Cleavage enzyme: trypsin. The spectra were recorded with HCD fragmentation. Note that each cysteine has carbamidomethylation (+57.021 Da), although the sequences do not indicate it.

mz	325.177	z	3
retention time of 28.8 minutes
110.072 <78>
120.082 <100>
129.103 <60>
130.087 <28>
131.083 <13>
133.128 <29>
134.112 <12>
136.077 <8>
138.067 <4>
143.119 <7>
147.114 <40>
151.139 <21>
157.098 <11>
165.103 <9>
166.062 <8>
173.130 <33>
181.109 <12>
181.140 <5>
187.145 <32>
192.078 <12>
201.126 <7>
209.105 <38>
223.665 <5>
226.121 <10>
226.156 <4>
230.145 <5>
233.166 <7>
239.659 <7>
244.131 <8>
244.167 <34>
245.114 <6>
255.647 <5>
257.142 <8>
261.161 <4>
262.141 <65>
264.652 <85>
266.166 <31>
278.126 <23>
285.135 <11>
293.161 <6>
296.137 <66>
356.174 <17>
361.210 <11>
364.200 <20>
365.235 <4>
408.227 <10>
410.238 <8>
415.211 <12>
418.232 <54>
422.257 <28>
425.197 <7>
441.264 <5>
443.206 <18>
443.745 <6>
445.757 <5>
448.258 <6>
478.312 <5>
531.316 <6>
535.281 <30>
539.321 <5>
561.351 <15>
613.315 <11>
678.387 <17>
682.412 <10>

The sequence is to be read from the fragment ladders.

The precursor at m/z 325.177, charge 3+, has a neutral mass of 972.509 Da.

The y ions, taken from the C-terminus, build up from water plus a proton (19.018):
y1 147.114: +128.096 = K
y2 262.141: +115.027 = D
y3 361.210: +99.069 = V
y4 418.232: +57.022 = G
y5 531.316: +113.084 = L/I
y6 678.387: +147.071 = F
Last y ion to MH+: 295.13 = a gap, not read here

The b series is read from the N-terminus and starts from a proton (1.007):
b(n) 296.137: +295.130 = a gap, not read here
b(n) 443.206: +147.069 = F
b(n) 613.315: +170.109 = a gap that fits A + V, or G + L/I (order open)
MH+ - H2O - last b ion: 342.19 = a gap that fits R + W (order open)

These steps get as far as [gap 295.130]FLGVDK, leaving the gaps open. L stands for leucine or isoleucine, which have the same mass.

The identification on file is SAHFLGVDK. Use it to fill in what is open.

295.130: SAH, 295.128 by calculation
The peptide's calculated mass is 972.503 Da.

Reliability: 99%
Fragment matches: 110.07 (imm H), 120.08 (imm F), 129.10 (y1-H2O), 130.09 (y1-NH3), 131.08 (a2), 147.11 (y1), 157.10 (internal-GV), 181.11 (y3(2+)), 209.11 (internal-AH), 233.17 (internal-FL-CO), 244.13 (y2-H2O), 245.11 (y2-NH3), 257.14 (internal-HF-CO), 261.16 (internal-FL), 262.14 (y2), 278.13 (b3-H2O), 285.14 (internal-HF), 296.14 (b3), 356.17 (internal-AHF), 361.21 (y3), 408.23 (y7(2+)), 415.21 (a4), 418.23 (y4), 425.20 (b4-H2O), 443.21 (b4), 443.75 (y8(2+)), 531.32 (y5), 613.32 (b6), 678.39 (y6)